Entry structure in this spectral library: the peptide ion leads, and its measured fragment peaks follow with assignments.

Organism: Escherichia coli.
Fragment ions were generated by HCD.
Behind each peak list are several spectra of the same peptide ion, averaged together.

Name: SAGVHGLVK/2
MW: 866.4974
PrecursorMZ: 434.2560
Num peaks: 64
101.071 30 int AG-CO
102.055 127
104.053 25
110.071 571 Imm-H
112.087 22
113.071 21
120.081 71
129.066 26 int AG
129.102 667 y1-H2O
130.086 406 y1-NH3
131.081 999 a2
136.076 173
138.066 24
141.102 28
143.118 71 int GL-CO
147.113 478 y1
156.077 31
157.096 23 int GV
157.133 23
158.092 29
159.076 389 b2
166.061 37
167.093 25 int HG-CO
171.076 24
171.113 34 int GL
175.119 221
183.113 26
195.088 166 int HG
200.139 39
201.123 200
216.098 255 b3
223.155 87
225.160 21
246.181 91 y2
251.150 119
253.093 40
276.145 44
277.176 141 y5++
287.171 88
290.161 78
297.671 39
308.171 143 int HGL
326.711 31 y6++
351.177 104 int GVHG
355.221 175 y7++
359.266 28 y3
379.245 43
390.740 146 y8++
408.242 26
416.287 194 y4
424.229 32 a5
425.252 32 prec-H2O++
436.266 53
452.225 39 b5
464.262 128
509.247 64 b6
535.333 39
553.345 276 y5
555.326 51
563.331 104
594.335 46 a7
622.330 139 b7
652.414 36 y6
709.435 256 y7
Certainty: almost certain

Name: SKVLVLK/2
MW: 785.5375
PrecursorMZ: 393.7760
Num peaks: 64
101.071 22
101.108 16 Imm-K
102.055 43
110.071 104
112.087 19
113.071 14
115.087 14
116.071 15
120.081 119
127.087 41
129.066 20
129.102 999 y1-H2O
130.086 173 y1-NH3
131.081 176
136.076 44
141.066 33
141.102 22
143.118 36
147.113 282 y1
155.081 59
157.133 37
158.093 32
159.091 40
169.097 14
171.113 51
171.149 16
175.119 200
181.097 24
183.077 59
183.149 23
185.128 20
185.165 46
186.087 28
197.128 115
198.123 38 b2-H2O
199.108 28 b2-NH3
201.123 26
215.139 103
216.134 150 b2
225.123 26
233.164 46
242.186 29 y2-H2O
243.134 17
256.165 23
260.196 181 y2
271.176 14
288.203 40
297.192 35 b3-H2O
312.228 121 int VLV
315.202 58 b3
341.747 33 y6-NH3++
350.259 49 y6++
359.239 59
359.267 48 y3
385.263 14 prec-NH3++
425.312 15 int VLVL
428.287 40 b4
456.256 35
459.241 66
472.349 117 y4
473.283 93
527.358 41 b5
544.319 126
571.417 311 y5
Certainty: almost certain

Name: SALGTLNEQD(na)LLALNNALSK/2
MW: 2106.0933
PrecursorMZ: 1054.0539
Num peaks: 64
110.071 176
119.082 167
120.081 223
129.102 600 y1-H2O
130.087 246 y1-NH3
131.082 323 a2
136.076 487
147.113 491 y1
157.134 176
159.077 533 b2
169.134 154
171.113 189 int LG
173.129 142 int LS-CO
175.119 340
186.087 194 int NA
197.129 162 int TL-H2O
201.124 248 int LS
214.086 131
215.139 278 int TL
216.134 212 y2-H2O
227.139 165
228.135 258 int LN
229.094 243 int NN
230.114 458
230.150 148
234.145 999 y2
243.134 342
244.166 318 a3
254.150 412 b3-H2O
284.125 128
300.130 225 int NNA
300.157 175
329.183 233 b4
347.229 364 y3
377.183 189
394.209 138
412.219 353 b5-H2O
418.267 205 y4
430.230 154 b5
526.236 142
668.336 177
852.458 186
1051.466 479 b10
1078.630 227
1164.554 259 b11
1193.652 169 y11
1249.642 130 a12
1277.643 187 b12
1305.675 129
1320.683 197 a13
1321.700 286 y12
1348.674 309 b13
1433.758 260 a14
1450.763 168 y13
1461.760 170 b14
1530.810 268
1547.792 183 a15
1564.796 323 y14
1575.807 179 b15
1661.870 144
1677.889 166 y15
1732.890 234
1835.956 130 y17
1845.982 169
Certainty: almost certain

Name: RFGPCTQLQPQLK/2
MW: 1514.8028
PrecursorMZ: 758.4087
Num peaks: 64
90.095 653
92.564 209
101.071 410 Imm-Q
102.055 144
104.053 88
110.071 999
112.087 90 Imm-R-NH3
113.071 369
115.086 432
120.081 409 Imm-F
129.066 87
129.102 884 y1-H2O
130.086 343 y1-NH3
136.075 690
137.103 123
137.116 686
141.065 78
141.102 85
143.117 134
147.112 488 y1
155.081 75
155.126 214
167.055 86
169.133 501
175.118 238
185.127 269
187.071 99
197.128 123
198.123 190
209.092 74
212.102 90
215.139 85
217.136 251
227.121 82
239.094 87
249.159 154
260.196 319 y2
299.061 352
337.150 103
359.027 204
371.228 180 y3-NH3
376.195 273
386.680 85 b7-H2O++
390.193 449
446.733 121
485.307 520 y4
511.255 282
561.258 161 b5
642.319 360
662.305 112 b6
762.365 150 a7
779.377 283
790.364 736 b7
875.453 484 a8
903.447 532 b8
920.471 243
986.484 135
1003.510 907 a9
1014.475 169 b9-NH3
1024.462 166
1031.506 985 b9
1228.616 170 a11
1256.613 110 b11
1341.707 95
Certainty: almost certain

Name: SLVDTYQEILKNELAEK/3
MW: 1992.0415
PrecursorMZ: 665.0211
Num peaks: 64
101.072 30 Imm-Q
102.055 20 Imm-E
120.081 71
128.107 27
129.102 109 y1-H2O
130.087 62 y1-NH3
136.076 121 Imm-Y
143.118 17
147.113 110 y1
171.150 40
173.129 999 a2
175.119 21
181.098 20
185.165 33
187.108 23 int VD-CO
189.087 18 int DT-CO
199.145 22
201.124 399 b2
215.103 55 int VD
215.139 27
217.082 29 int DT
228.135 32
237.124 47
258.109 38 int QE
258.145 62 y2-H2O
276.156 58 y2
292.130 62 int YQ
298.140 32 int VDT-H2O
300.192 26 b3
302.802 35
316.151 54 int VDT
347.193 78 y3
357.178 19 int NEL
362.135 38
371.193 20 int QEI
421.173 28 int YQE
460.277 43 y4
508.205 20 int DTYQ
522.221 18 int TYQE
556.311 18
589.320 21 y5
637.247 49
649.357 42 y11-NH3++
657.867 32 y11++
685.352 20 y6-H2O
703.362 81 y6
718.303 18
736.316 21
739.398 70 y12++
750.331 23
781.414 19 y13-NH3++
789.923 88 y13++
831.372 23
831.457 97 y7
838.432 35 y14-H2O++
847.436 191 y14++
887.966 21 y15-H2O++
888.464 25 y15-NH3++
896.970 141 y15++
944.542 130 y8
1057.625 83 y9
1186.668 97 y10
1297.703 31 y11-NH3
1314.727 44 y11
Certainty: almost certain